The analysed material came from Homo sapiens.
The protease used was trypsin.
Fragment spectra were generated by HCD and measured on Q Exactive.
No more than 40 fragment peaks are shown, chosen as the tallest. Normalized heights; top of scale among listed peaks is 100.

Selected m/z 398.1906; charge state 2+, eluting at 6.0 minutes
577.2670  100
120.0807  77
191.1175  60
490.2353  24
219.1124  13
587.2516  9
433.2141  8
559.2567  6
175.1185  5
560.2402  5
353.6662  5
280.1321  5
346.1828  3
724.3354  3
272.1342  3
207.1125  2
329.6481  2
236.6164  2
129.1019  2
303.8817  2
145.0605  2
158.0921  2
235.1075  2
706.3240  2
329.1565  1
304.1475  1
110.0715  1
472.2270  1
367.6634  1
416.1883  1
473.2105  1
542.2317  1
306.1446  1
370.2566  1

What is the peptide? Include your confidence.
AFSGSGNR - 0.99

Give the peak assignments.
120.0807 is imm. F, 145.0605 is int SG, 158.0921 is y1-NH3, 175.1185 is y1, 191.1175 is a2, 207.1125 is int FS-CO, 219.1124 is b2, 235.1075 is int FS, 236.6164 is y5-H2O^2, 272.1342 is y2-NH3, 280.1321 is y6-H2O^2, 306.1446 is b3, 329.1565 is y3-NH3, 346.1828 is y3, 353.6662 is y7-H2O^2, 416.1883 is y4-NH3, 433.2141 is y4, 472.2270 is y5-H2O, 473.2105 is y5-NH3, 490.2353 is y5, 559.2567 is y6-H2O, 560.2402 is y6-NH3, 577.2670 is y6, 706.3240 is y7-H2O, 724.3354 is y7

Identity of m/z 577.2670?
m/z 577.2670 = y6; the last 6 residues (SGSGNR), charge 1+.

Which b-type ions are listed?
b2 and b3.